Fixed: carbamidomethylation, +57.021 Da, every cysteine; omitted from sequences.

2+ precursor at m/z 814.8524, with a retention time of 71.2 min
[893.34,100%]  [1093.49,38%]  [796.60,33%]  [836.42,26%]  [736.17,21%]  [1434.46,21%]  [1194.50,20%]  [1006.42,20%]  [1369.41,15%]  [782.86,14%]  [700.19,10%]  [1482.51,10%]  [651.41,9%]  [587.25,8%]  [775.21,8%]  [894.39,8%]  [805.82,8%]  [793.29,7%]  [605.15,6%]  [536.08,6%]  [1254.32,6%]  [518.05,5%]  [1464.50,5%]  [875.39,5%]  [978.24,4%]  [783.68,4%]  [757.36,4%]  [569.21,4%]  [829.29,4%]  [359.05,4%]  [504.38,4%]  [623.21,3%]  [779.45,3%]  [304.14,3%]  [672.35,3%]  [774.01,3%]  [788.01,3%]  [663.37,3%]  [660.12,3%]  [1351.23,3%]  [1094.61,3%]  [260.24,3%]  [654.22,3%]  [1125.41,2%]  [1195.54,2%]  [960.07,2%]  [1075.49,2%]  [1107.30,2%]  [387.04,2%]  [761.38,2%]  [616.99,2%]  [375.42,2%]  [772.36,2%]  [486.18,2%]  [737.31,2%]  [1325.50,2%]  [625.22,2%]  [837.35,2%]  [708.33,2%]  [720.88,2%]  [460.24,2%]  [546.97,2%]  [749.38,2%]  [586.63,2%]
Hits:
1. MGDMTSLGGQM(+15.99)EDLK 0.99
Monoisotopic mass: 1627.6892 Da | Intensity explained: 70% | Cleavages seen: 11 of 14 | Protein match: Spider silk-constituting element SpiCE-NMa1 (SpiCE-NMa1, A0A8X6WFD3) | Location: 126-140 | Protein's organism: Trichonephila clavipes | Termini: one end was not made by the enzyme
Peak identities: 260.24 (y2), 304.14 (b3), 486.18 (y4-H2O), 518.05 (b5-H2O), 536.08 (b5), 605.15 (b6-H2O), 623.21 (b6), 651.41 (y5), 663.37 (y12++), 736.17 (b7), 737.31 (b7 isotope), 761.38 (y6-H2O), 775.21 (b8-H2O), 793.29 (b8), 805.82 (p-H2O++), 836.42 (y7), 837.35 (y7 isotope), 875.39 (y8-H2O), 893.34 (y8), 894.39 (y8 isotope), 978.24 (b10), 1006.42 (y9), 1075.49 (y10-H2O), 1093.49 (y10), 1094.61 (y10 isotope), 1107.30 (b11-H2O), 1125.41 (b11), 1194.50 (y11), 1195.54 (y11 isotope), 1254.32 (b12), 1325.50 (y12), 1369.41 (b13), 1464.50 (b14-H2O), 1482.51 (b14)

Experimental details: Sample from Trichonephila clavipes. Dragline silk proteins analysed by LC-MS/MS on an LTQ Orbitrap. Conditions of this sample: material: dragline silk. The proteins were cleaved with trypsin. Recorded on LTQ Orbitrap. Fragment tolerance: 0.5 m/z.